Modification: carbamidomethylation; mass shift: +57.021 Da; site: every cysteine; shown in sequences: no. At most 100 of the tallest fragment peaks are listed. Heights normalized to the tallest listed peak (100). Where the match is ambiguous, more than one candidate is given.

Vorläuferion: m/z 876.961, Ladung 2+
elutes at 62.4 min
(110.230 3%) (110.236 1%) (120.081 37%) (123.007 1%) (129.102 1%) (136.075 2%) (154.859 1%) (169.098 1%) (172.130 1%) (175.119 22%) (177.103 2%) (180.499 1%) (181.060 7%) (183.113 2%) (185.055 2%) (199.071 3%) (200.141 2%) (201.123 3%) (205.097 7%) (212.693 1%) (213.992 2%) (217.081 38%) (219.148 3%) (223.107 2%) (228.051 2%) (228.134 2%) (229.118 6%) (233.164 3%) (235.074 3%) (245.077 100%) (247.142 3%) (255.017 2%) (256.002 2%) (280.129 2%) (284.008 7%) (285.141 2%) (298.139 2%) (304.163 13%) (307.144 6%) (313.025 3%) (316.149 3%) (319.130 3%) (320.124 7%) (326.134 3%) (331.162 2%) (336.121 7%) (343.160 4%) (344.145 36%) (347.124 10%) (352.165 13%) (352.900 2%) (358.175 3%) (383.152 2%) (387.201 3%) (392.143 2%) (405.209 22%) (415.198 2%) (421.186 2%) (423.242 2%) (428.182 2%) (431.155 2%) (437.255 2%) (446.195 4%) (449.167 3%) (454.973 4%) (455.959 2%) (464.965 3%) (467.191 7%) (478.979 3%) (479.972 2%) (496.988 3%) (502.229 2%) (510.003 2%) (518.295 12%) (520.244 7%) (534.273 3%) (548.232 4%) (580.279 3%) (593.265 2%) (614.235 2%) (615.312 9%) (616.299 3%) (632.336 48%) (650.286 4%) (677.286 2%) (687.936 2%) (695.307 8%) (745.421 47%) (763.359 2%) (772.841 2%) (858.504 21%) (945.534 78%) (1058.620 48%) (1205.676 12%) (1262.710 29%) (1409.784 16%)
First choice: DEVFGFISLLNLTER
Reliability: 0.99
Modifications: none | Chemical formula: C80H125N19O25 | Theoretical neutral mass: 1751.9094 Da | Matched intensity: 78% | Backbone bonds with an ion: 13 of 14 | Taxon: Homo sapiens | Precursor neutral mass: 1751.907 Da | Order not fixed by the main ion series: D1-E2
Labelled peaks:
175.119 → y1
304.163 → y2
405.209 → y3
518.295 → y4
632.336 → y5
745.421 → y6
858.504 → y7
945.534 → y8
1058.620 → y9
1262.710 → y11
1409.784 → y12
245.077 → b2
344.145 → b3
548.232 → b5
695.307 → b6
387.201 → y3-H2O
615.312 → y5-NH3
326.134 → b3-H2O
677.286 → b6-H2O
217.081 → a2
316.149 → a3
520.244 → a5
177.103 → int FG-CO
183.113 → int IS-H2O
200.141 → int LN-CO
201.123 → int IS
205.097 → int FG
219.148 → int VF-CO
228.134 → int LN
229.118 → int EV
247.142 → int VF
352.165 → int FGF
120.081 → imm F

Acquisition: The biological source of the sample is Homo sapiens. The data were collected using HCD fragmentation.